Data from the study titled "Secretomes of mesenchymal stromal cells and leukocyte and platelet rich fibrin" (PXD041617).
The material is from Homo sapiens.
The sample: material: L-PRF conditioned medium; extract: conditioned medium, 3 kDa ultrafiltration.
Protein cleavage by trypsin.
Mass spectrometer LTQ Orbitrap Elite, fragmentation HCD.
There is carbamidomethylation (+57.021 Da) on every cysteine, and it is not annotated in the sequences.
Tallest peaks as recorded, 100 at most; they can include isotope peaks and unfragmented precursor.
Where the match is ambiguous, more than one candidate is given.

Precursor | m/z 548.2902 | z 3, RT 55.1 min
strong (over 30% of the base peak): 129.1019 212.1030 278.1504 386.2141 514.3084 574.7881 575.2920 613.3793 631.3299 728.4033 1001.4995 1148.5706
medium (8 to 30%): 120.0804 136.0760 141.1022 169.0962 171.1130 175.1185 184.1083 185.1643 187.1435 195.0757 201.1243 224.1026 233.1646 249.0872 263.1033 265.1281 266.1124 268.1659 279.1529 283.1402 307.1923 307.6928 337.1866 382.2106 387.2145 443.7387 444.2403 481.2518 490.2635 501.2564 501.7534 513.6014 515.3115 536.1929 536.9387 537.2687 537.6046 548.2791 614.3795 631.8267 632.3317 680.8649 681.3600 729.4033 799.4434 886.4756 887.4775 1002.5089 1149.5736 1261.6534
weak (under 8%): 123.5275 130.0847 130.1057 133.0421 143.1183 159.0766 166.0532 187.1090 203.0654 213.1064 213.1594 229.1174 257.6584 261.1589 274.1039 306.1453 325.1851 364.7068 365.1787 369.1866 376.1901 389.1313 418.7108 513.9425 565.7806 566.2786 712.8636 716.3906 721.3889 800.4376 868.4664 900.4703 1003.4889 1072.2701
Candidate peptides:
1. NPAVLFDSADVKPNR 0.99
Modifications: none | Mass error: +0.8 ppm | Intensity explained: 77% | Cleavages seen: 12 of 14 | Source protein: Fibrocystin-L (PKHD1L1, Q86WI1) | Location: 718-732
Peaks accounted for:
y1	175.1185
y3	386.2141
y4	514.3084
y4^2	257.6584
y5	613.3793
y5^2	307.1923
y6	728.4033
y6^2	364.7068
y7	799.4434
y8	886.4756
y8^2	443.7387
y9	1001.4995
y9^2	501.2564
y10	1148.5706
y10^2	574.7881
y11	1261.6534
y11^2	631.3299
y12^2	680.8649
y13^2	716.3906
b2	212.1030
b3	283.1402
b4	382.2106
y3-NH3	369.1866
y8-H2O	868.4664
y10-H2O^2	565.7806
b2-NH3	195.0757
b3-H2O	265.1281
b3-NH3	266.1124
b4-NH3	365.1787
a2	184.1083
internal-PA-CO	141.1022
internal-AV-CO	143.1183
internal-SA	159.0766
internal-PA	169.0962
internal-AV	171.1130
internal-VL-CO	185.1643
internal-DS	203.0654
internal-VL	213.1594
internal-LF-CO	233.1646
internal-LF	261.1589
internal-FD	263.1033
internal-PAV	268.1659
internal-DSA	274.1039
internal-DSAD	389.1313
imm. F	120.0804
b2 M+1	213.1064
y5^2 M+1	307.6928
y3 M+1	387.2145
y8^2 M+1	444.2403
y9^2 M+1	501.7534
y4 M+1	515.3115
y10-H2O^2 M+1	566.2786
y10^2 M+1	575.2920
y5 M+1	614.3795
y11^2 M+1	631.8267
y11^2 M+2	632.3317
y6 M+1	729.4033
y8 M+1	887.4775
y9 M+1	1002.5089
y10 M+1	1149.5736